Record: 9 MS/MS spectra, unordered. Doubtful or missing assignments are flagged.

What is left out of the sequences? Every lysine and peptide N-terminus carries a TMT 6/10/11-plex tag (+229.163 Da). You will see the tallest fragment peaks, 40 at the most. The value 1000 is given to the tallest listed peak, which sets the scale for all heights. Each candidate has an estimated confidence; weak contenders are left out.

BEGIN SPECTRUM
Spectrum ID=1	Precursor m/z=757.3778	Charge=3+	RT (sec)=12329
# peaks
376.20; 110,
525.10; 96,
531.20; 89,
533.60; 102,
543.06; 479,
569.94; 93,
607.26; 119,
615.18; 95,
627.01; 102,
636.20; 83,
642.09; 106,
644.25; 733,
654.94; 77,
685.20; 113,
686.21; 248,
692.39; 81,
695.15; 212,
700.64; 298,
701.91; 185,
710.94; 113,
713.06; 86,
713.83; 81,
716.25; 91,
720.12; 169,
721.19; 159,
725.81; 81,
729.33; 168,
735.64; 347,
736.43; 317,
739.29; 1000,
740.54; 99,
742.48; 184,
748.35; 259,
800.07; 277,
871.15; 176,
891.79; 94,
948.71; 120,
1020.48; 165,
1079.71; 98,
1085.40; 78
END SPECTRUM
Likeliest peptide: VWGNVVTVEWADPVEEPD (0.60)
Peak assignments:
685.20	y_6
800.07	y_7
871.15	y_8
686.21	b_4
607.26	b_9++
700.64	b_10++
735.64	b_11++
891.79	b_14++
1020.48	b_16++

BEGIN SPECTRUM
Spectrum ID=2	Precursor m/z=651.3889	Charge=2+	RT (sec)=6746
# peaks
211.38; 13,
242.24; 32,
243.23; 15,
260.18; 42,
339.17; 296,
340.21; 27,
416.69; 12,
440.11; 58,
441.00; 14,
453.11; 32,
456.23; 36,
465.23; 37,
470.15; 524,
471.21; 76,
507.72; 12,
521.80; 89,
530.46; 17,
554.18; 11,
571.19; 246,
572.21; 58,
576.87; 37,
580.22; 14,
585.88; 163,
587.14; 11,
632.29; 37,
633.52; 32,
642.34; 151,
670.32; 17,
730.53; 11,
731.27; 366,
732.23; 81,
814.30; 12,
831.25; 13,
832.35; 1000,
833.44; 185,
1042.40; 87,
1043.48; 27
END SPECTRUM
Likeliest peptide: GMTLVTPLQL (0.90)
Peak assignments:
260.18	y_2
470.15	y_4
571.19	y_5
632.29	b_4
731.27	b_5
832.35	b_6
1042.40	b_8
453.11	y_4-NH3
814.30	b_6-H2O
642.34	precursor-H2O++
471.21	y_4 iso1
572.21	y_5 iso1
732.23	b_5 iso1
833.44	b_6 iso1
1043.48	b_8 iso1

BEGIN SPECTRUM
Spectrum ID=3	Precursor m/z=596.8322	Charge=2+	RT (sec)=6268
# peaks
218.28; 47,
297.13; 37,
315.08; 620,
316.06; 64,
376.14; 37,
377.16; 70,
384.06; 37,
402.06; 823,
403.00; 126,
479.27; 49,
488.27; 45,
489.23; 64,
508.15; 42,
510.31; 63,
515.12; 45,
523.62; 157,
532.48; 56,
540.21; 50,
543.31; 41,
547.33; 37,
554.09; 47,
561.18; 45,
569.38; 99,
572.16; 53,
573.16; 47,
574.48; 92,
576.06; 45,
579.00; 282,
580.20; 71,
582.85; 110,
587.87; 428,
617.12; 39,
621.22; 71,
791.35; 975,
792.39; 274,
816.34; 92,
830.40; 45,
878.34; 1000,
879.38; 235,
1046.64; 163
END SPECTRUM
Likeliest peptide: FPFGISPAQ (0.99)
Peak assignments:
315.08	y_3
402.06	y_4
515.12	y_5
572.16	y_6
816.34	y_8
377.16	b_1
621.22	b_3
791.35	b_5
878.34	b_6
1046.64	b_8
297.13	y_3-H2O
384.06	y_4-H2O
554.09	y_6-H2O
587.87	precursor-H2O++
403.00	y_4 iso1
792.39	b_5 iso1
879.38	b_6 iso1

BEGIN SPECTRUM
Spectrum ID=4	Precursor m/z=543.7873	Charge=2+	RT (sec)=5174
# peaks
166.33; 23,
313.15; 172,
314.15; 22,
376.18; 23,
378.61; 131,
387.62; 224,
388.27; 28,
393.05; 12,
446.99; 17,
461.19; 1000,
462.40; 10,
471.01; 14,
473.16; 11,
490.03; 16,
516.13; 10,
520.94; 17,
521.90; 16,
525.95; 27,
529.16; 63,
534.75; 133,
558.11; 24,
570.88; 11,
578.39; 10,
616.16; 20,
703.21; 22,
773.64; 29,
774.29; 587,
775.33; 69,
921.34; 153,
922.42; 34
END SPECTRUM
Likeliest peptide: EAVSSAFF (0.99)
Peak assignments:
313.15	y_2
558.11	y_5
529.16	b_3
616.16	b_4
703.21	b_5
774.29	b_6
921.34	b_7
534.75	precursor-H2O++
775.33	b_6 iso1
922.42	b_7 iso1

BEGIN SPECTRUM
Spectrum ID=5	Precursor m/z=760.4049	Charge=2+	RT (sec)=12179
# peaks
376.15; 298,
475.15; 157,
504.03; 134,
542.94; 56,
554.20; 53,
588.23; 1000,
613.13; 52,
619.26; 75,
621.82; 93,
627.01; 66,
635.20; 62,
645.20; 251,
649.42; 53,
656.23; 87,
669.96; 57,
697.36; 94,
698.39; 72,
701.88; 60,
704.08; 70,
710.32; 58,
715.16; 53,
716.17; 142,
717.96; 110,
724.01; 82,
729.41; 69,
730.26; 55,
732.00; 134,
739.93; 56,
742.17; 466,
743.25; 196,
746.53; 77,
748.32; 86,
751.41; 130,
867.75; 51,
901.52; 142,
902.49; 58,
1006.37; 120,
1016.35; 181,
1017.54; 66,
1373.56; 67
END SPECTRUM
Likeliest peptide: ILAGLGFDPEMQ (0.70)
Peak assignments:
504.03	y_4
619.26	y_5
697.36	b_5
901.52	b_7
1016.35	b_8
1373.56	b_11
748.32	y_6-H2O
751.41	precursor-H2O++
902.49	b_7 iso1
1017.54	b_8 iso1

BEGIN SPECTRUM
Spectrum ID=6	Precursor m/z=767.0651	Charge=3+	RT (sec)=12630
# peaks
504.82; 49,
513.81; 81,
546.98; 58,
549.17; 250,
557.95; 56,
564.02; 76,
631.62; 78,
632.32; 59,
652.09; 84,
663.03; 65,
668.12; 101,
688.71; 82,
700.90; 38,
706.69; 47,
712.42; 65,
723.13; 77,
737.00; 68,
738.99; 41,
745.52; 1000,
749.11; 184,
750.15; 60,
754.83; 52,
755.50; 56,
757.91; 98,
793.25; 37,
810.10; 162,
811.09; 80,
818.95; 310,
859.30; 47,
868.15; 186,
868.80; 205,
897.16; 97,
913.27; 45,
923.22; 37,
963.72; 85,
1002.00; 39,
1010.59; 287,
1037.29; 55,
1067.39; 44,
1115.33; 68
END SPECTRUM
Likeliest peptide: VEGTEPTTAFNLFVGNLNF (0.90)
Peak assignments:
564.02	y_5
663.03	y_6
810.10	y_7
923.22	y_8
1037.29	y_9
1115.33	b_9
631.62	b_10++
688.71	b_11++
745.52	b_12++
818.95	b_13++
868.80	b_14++
897.16	b_15++
1010.59	b_17++
1067.39	b_18++
546.98	y_5-NH3
793.25	y_7-NH3
549.17	b_9-H2O++
811.09	y_7 iso1

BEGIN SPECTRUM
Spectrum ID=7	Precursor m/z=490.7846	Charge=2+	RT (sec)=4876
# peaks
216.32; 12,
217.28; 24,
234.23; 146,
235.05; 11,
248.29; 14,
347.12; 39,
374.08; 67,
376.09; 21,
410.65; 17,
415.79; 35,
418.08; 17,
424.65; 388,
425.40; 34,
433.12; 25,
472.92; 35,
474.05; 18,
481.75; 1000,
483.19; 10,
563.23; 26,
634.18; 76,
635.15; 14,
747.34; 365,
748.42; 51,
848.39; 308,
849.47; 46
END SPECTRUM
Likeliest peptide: SVFALTN (0.99)
Peak assignments:
234.23	y_2
347.12	y_3
563.23	b_3
634.18	b_4
747.34	b_5
848.39	b_6
481.75	precursor-H2O++
635.15	b_4 iso1
748.42	b_5 iso1
849.47	b_6 iso1

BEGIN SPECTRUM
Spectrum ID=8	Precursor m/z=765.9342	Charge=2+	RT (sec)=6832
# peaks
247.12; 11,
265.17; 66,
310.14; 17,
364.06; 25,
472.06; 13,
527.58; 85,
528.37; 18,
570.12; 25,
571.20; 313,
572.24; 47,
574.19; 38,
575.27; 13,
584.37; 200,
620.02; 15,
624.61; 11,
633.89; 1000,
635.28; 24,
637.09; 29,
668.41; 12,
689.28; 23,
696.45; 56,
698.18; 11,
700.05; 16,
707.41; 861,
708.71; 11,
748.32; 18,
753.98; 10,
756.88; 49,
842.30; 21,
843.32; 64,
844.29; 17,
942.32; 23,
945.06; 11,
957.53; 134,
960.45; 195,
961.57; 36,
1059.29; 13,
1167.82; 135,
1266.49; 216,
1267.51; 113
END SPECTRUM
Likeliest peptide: ELVPSSDPIVFV (0.99)
Peak assignments:
265.17	y_2
364.06	y_3
574.19	y_5
689.28	y_6
960.45	y_9
571.20	b_3
842.30	b_6
957.53	b_7
1167.82	b_9
1266.49	b_10
942.32	y_9-H2O
756.88	precursor-H2O++
572.24	b_3 iso1
575.27	y_5 iso1
961.57	y_9 iso1
1267.51	b_10 iso1

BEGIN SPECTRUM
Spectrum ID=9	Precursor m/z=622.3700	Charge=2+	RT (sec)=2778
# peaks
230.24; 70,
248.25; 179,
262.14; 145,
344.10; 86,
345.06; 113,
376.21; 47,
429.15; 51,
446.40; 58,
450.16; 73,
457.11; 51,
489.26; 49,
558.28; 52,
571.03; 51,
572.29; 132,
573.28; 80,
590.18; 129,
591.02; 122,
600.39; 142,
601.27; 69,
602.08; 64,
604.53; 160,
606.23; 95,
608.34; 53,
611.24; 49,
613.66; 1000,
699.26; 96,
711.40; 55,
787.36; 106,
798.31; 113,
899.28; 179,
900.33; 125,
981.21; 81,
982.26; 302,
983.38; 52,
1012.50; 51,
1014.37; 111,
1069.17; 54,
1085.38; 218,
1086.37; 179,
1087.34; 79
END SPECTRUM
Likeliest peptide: NINQVTLGR (0.99)
Peak assignments:
345.06	y_3
787.36	y_7
344.10	b_1
457.11	b_2
699.26	b_4
798.31	b_5
899.28	b_6
1012.50	b_7
613.66	precursor-H2O++

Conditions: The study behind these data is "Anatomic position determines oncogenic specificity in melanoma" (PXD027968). The sample under study is from Homo sapiens. Cell lysis, anti-V5 immunoprecipitation on Protein G beads, on-bead trypsin/LysC digestion, TMT11-plex labelling, high-pH reversed-phase fractionation into 4 fractions; EASY-nLC 1200 with Orbitrap Fusion Lumos, MS3 SPS. Sample details: strain: WM3918; material: melanoma cells; genotype: CRKL overexpression; extract: anti-V5 immunoprecipitation; multiplexed groups: V5-tagged CRKL bait (6 replicates) and untagged CRKL control (5 replicates). Digestion of the proteins employed trypsin. Spectra were recorded on Orbitrap Fusion Lumos using CID fragmentation. Fragment tolerance: 0.5 m/z.